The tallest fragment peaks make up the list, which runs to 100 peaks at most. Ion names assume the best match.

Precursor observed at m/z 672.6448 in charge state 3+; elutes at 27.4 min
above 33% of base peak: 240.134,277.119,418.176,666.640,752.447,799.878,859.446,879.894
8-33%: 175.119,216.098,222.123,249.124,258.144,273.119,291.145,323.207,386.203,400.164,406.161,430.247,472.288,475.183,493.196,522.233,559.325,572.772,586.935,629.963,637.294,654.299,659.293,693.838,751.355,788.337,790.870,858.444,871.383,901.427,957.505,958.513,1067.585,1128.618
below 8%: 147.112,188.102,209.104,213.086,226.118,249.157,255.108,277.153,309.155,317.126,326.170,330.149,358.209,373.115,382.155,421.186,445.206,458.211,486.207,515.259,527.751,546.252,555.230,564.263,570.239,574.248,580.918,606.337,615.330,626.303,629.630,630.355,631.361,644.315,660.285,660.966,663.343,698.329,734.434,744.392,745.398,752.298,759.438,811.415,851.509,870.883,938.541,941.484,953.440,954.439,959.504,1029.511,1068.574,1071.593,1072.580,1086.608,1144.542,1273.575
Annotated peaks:
ion	m/z
y1	175.119
internal-PD	213.086
b2-18	240.134
b2	258.144
y2-17	273.119
internal-PDI	326.170
y5(2+)	330.149
internal-C(cam)PD	373.115
b3-18	400.164
b3	418.176
y3	421.186
y8(2+)	515.259
y4	522.233
y9-17(2+)	564.263
internal-PDIED	570.239
y9(2+)	572.772
y14(3+)	586.935
y15(3+)	629.630
y15(3+) 13C	629.963
y10(2+)	637.294
y5	659.293
prec-18(3+)	666.640
y11(2+)	693.838
y12(2+)	751.355
y6	788.337
y13-18(2+)	790.870
y13(2+)	799.878
y14-18(2+)	870.883
y14-17(2+)	871.383
y14(2+)	879.894
y7	901.427
y8	1029.511
y9	1144.542
y10	1273.575
Hits:
1. EKC(cam)PDIEDKIEHTMDR, 0.99
Elemental formula: C82H134N24O31S2; Share of listed intensity explained: 47%; Organism: Psylliodes chrysocephalus; Precursor neutral mass: 2014.913 Da; Order not fixed by the main ion series: M14-D15

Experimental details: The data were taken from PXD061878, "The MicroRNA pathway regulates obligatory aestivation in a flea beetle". Sample: Psylliodes chrysocephalus. Experimental condition: material: whole body, adult females (pool of 4). Digestion enzyme: trypsin. How were the spectra acquired? On Q Exactive, using HCD.